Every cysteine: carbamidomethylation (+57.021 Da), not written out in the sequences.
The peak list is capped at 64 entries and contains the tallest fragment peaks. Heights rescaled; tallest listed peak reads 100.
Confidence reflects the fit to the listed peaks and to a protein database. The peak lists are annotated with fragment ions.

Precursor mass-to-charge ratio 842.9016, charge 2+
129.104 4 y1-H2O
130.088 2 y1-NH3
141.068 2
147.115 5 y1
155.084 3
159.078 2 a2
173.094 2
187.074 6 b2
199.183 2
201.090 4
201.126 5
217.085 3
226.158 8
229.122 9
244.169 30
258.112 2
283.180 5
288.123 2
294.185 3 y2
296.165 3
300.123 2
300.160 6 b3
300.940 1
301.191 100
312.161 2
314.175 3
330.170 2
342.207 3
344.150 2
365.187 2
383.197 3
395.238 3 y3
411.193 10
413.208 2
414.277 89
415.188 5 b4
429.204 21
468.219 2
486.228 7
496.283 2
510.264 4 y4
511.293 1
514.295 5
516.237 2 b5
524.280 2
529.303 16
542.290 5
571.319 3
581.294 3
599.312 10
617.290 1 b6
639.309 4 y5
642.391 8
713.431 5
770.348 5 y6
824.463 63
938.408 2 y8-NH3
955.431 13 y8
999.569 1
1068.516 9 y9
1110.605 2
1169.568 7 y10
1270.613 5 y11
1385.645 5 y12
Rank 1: ADIDTTLNAMEDTFK [firm, 99%]
Calculated mass: 1683.7662 Da | Precursor error: +13.3 ppm | Share of listed intensity explained: 17% | Protein: Glutamate-1-semialdehyde 2,1-aminomutase (hemL, A0A1D2KDS5) | Protein's organism: Brochothrix thermosphacta | Neutral mass: 1683.789 Da

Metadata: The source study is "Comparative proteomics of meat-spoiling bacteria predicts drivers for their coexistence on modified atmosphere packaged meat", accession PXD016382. Experimental condition: material: bacterial cells; medium: meat simulation medium; time: exponential growth phase. Proteolytic enzyme: trypsin. Tandem mass spectra were obtained on Q Exactive HF-X by means of HCD fragmentation.